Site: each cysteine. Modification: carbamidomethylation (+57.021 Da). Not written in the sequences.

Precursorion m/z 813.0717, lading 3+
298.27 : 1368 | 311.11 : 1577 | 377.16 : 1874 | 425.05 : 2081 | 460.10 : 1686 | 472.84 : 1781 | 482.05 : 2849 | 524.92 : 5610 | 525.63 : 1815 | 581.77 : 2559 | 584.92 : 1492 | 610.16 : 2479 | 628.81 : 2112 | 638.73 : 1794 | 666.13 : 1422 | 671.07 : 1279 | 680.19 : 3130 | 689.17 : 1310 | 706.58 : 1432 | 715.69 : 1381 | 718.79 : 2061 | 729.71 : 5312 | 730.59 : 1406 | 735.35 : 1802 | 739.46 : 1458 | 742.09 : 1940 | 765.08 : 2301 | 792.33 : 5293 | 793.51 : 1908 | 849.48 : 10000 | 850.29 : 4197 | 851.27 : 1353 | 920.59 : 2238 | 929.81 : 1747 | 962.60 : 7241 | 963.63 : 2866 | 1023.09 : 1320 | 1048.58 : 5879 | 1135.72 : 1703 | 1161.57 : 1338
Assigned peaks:
377.16,y3+ +TTR
735.35,y7+
792.33,y8+ +G
849.48,y9+ +G
962.60,y10+ +L
482.05,y10++
1048.58,b10+
524.92,b10++
1161.57,b11+ +I
689.17,b14++ +GGT
729.71,b15-H2O++
581.77,y12++ or b11++
610.16,b12++ or y13++
638.73,b13++ or y14++
793.51,y8+ 13C
850.29,y9+ 13C
963.63,y10+ 13C
Likeliest peptide: TDLAHVNPAEIGGTVLGGGEGDTTR
How sure: 0.99
Next best: none close
Modified residues: none; Chemical formula: C101H165N31O39; Calculated mass: 2436.1881 Da; Cleavages seen: 8 of 24; Residues whose order the peaks leave open: T1-E10, G12-T14, G19-D22, T23-R25

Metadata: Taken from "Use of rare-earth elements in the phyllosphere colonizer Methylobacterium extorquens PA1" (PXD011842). The material is from Methylorubrum extorquens PA1. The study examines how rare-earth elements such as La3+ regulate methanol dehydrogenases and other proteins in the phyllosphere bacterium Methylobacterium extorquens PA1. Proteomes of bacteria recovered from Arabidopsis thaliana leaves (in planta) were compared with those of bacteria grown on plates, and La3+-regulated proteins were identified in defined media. Conditions of this sample: strain: PA1; material: bacterial cells. The protease used was trypsin. Fragmentation by HCD; spectra measured on Orbitrap Fusion. Low-resolution MS/MS; allow 0.5 m/z on fragment masses.